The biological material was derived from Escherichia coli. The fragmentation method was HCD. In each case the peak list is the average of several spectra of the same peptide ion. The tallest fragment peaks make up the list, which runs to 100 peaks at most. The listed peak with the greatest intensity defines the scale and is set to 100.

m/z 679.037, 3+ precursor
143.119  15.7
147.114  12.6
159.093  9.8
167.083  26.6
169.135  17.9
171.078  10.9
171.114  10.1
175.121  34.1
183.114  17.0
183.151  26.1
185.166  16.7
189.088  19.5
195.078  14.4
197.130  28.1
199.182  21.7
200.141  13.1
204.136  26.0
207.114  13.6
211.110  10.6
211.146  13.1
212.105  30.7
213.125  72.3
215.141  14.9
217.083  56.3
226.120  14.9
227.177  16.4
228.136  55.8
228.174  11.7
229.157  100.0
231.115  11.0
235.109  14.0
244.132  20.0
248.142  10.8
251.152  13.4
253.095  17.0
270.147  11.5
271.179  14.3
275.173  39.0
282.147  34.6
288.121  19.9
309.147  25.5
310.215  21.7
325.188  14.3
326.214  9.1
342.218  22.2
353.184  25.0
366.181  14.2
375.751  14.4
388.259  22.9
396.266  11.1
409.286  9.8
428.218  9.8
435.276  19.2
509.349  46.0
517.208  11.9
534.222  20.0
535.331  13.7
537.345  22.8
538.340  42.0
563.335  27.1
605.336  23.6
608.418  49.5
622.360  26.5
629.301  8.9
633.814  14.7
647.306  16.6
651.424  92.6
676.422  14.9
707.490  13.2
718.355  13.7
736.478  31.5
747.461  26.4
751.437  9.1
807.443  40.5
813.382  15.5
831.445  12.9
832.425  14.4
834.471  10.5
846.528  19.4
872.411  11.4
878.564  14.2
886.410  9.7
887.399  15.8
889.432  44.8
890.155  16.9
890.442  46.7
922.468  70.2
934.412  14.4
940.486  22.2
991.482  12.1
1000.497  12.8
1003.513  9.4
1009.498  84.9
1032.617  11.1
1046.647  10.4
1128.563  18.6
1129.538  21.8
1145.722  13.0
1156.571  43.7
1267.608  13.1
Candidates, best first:
1. VKAPVIVQF[Nitro]SNGGASFIAGK	0.90
Molecular formula: C92H147N25O27
Backbone bonds with an ion: 11 of 19
Protein match: Fructose-bisphosphate aldolase class 2 (fbaA, P0AB71)
Position in protein: 53-72
Species: Escherichia coli
Stretches of unproven order: V1-K2, A3-P4, V5-I6, Q8-N11, G12-A14
Annotation:
m/z 147.114: y1
m/z 204.136: y2
m/z 211.146: b2-NH3
m/z 228.174: b2
m/z 275.173: y3
m/z 388.259: y4
m/z 396.266: b4
m/z 535.331: y5
m/z 605.336: y6-NH3
m/z 608.418: b6
m/z 622.360: y6
m/z 707.490: b7
m/z 807.443: y9
m/z 991.482: y11-NH3